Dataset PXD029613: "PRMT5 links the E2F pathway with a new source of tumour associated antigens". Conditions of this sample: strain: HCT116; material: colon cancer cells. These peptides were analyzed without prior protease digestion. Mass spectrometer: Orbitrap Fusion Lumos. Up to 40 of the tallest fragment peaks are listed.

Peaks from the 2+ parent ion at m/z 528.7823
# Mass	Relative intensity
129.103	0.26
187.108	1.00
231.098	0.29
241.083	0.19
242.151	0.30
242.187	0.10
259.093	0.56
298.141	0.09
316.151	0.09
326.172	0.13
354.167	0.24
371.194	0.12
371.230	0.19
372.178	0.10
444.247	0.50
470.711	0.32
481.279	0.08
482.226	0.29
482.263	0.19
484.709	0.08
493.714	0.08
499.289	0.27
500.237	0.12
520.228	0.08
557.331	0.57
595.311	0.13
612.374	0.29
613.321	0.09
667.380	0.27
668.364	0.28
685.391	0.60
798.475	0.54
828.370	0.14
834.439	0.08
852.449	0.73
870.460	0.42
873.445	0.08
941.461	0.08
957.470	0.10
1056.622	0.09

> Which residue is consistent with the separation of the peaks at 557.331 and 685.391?
Gap of 128.060 observed, consistent with residue mass 128.059 for glutamine (Q).

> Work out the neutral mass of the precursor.
It comes to 1055.550 Da, via (m/z − 1.00728) × 2.

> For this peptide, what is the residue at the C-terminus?
Alanine, written A.

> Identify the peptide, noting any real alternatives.
EEIQIKEPA, probability 99%

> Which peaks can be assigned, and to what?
{"y2": 187.108, "a2": 231.098, "b2-18": 241.083, "IQ internal": 242.151, "IK internal": 242.187, "b2": 259.093, "y3-18": 298.141, "y3": 316.151, "b3-18": 354.167, "EIQ internal": 371.194, "IKE internal": 371.230, "b3": 372.178, "y4": 444.247, "b4-18": 482.226, "QIKE internal": 499.289, "b4": 500.237, "y5": 557.331, "b5-18": 595.311, "b5": 613.321, "y6-18": 667.380, "y6-17": 668.364, "y6": 685.391, "y7": 798.475, "b7-18": 852.449, "b7": 870.460}

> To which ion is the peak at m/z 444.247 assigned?
m/z 444.247 = y4; the last 4 residues (KEPA), charge 1+.

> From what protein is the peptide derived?
N-terminal kinase-like protein (SCYL1, Q96KG9), residues 280 to 288.

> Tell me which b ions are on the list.
b2, b3, b4, b5 and b7.